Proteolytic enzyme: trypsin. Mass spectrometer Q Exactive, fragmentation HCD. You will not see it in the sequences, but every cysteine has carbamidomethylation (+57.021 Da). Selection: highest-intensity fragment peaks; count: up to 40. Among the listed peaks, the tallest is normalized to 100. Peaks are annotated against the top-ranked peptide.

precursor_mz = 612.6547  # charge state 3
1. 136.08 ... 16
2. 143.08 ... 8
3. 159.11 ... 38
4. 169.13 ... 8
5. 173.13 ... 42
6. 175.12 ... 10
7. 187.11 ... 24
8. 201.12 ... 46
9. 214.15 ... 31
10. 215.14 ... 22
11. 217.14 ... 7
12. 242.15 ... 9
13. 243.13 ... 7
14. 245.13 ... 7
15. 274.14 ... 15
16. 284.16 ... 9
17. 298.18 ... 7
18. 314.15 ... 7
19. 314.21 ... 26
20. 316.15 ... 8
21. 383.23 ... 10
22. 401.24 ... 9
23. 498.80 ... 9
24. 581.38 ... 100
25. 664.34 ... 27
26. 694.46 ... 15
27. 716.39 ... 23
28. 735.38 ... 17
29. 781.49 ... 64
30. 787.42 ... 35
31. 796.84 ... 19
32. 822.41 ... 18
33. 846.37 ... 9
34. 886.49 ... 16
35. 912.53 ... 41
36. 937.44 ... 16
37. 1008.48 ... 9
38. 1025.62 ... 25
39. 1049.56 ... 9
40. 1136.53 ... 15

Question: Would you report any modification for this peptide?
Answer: No, none.

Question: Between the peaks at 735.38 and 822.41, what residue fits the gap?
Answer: The interval measures 87.03 and matches serine (S), residue mass 87.03.

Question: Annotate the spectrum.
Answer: 274.14 [y3] | 664.34 [y6] | 735.38 [y7] | 822.41 [y8] | 937.44 [y9] | 1008.48 [y10] | 1136.53 [y12] | 187.11 [b2] | 401.24 [b4] | 383.23 [b4-H2O] | 159.11 [a2] | 314.21 [internal VIT]

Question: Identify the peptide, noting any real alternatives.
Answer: SVITTVVGAADSASRFPSA (confidence 99%)

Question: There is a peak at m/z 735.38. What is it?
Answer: mz=735.38; ion=y7; description=the last 7 residues (ASRFPSA), charge 1+

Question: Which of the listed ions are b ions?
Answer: b2 and b4.

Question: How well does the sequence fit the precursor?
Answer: Against the calculated m/z of 612.6548, the error is -0.1 ppm.